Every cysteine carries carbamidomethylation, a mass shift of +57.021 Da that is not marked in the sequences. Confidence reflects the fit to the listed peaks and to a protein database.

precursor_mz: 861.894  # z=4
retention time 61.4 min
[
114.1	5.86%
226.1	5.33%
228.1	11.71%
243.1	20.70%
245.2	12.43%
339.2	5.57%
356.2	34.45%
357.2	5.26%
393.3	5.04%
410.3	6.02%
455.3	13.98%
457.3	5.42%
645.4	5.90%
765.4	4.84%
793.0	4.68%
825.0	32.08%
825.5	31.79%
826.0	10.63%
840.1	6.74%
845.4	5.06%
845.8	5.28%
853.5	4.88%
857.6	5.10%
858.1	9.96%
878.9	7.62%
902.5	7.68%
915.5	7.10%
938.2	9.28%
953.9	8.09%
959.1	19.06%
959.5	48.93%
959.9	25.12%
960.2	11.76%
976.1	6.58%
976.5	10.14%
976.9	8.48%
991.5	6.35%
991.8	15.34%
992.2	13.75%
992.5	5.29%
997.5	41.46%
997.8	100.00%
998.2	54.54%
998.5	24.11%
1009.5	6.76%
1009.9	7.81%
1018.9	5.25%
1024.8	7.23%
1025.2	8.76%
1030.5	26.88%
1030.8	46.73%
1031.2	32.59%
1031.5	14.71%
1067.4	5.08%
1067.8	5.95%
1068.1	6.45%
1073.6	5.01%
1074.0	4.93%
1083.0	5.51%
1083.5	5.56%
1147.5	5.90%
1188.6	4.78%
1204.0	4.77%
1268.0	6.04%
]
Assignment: [+43.0058]-ANQVNGNAVQLKEEEEPM[+15.9949]DTSSVTHTEHYK, probability 0.60
Peak labels: {"959.5": "y25³⁺", "997.5": "y26³⁺ or y8-NH3", "825.0": "y14²⁺", "1030.5": "y27³⁺", "953.9": "y16²⁺", "915.5": "y7", "1009.5": "y17-H2O²⁺", "645.4": "y11²⁺", "1083.0": "y18²⁺", "1074.0": "y18-H2O²⁺", "1188.6": "y10"}

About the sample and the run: Organism: Homo sapiens. The digest was prepared with trypsin. Run on Orbitrap Fusion Lumos, fragmented with HCD. Expect fragment mass errors of up to 0.5 m/z.